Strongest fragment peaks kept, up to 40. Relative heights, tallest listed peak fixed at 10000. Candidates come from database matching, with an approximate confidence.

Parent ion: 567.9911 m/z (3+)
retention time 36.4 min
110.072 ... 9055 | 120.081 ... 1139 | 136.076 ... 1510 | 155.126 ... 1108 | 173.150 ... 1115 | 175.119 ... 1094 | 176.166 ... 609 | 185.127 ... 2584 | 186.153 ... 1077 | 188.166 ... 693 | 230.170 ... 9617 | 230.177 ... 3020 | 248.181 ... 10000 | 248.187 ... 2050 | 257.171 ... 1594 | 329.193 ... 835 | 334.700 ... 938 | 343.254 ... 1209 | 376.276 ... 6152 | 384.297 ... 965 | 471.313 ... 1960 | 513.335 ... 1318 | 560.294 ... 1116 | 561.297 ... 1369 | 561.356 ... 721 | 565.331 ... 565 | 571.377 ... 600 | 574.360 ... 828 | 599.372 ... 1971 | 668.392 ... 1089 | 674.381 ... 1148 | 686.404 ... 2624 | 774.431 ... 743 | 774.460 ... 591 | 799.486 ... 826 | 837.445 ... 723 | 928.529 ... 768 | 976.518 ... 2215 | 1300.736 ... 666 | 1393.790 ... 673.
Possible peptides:
1. (tmt)-LQQSLESSSHK(tmt) (confidence 99%)
Calculated monoisotopic mass: 1700.9463 Da; Neutral mass: 1700.951 Da; Order not fixed by the main ion series: none
Peak identities: 110.072 -> immonium H; 230.170 -> intact tag; 257.171 -> y2^2+; 343.254 -> b1; 376.276 -> y1; 471.313 -> b2; 513.335 -> y2; 571.377 -> a3; 599.372 -> b3; 668.392 -> b4-18; 686.404 -> b4; 774.431 -> y5; 799.486 -> b5; 928.529 -> b6

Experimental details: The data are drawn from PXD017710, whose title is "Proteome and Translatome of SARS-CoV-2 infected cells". Sample from Homo sapiens. Sample details: run type: fraction series; material: cells; fraction: 8. enzyme=trypsin. MS2 spectra: HCD, acquired on Q Exactive HF.